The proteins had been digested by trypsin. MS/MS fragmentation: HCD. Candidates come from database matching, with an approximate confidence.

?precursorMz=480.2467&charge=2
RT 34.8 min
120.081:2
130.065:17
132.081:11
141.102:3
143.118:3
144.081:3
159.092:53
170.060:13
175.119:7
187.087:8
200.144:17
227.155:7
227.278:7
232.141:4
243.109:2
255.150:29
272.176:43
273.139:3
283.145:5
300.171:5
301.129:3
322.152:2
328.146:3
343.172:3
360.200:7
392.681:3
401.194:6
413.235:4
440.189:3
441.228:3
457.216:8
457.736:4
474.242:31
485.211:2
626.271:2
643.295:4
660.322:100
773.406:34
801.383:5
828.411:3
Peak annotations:
mz,ion
159.092,immonium W
175.119,y1
232.141,y2
243.109,NQ internal
272.176,a2
300.171,b2
301.129,WN internal
322.152,y5-NH3^2+
343.172,y3-NH3
360.200,y3
457.216,y4-NH3
474.242,y4
643.295,y5-NH3
660.322,y5
773.406,y6
ID: WLWNQGR
Chance of being right: 99%
Modifications: none; Bonds covered: 6 of 6; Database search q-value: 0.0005; Precursor neutral mass: 958.479 Da; Specificity: one end was not made by the enzyme; Residues whose order the peaks leave open: none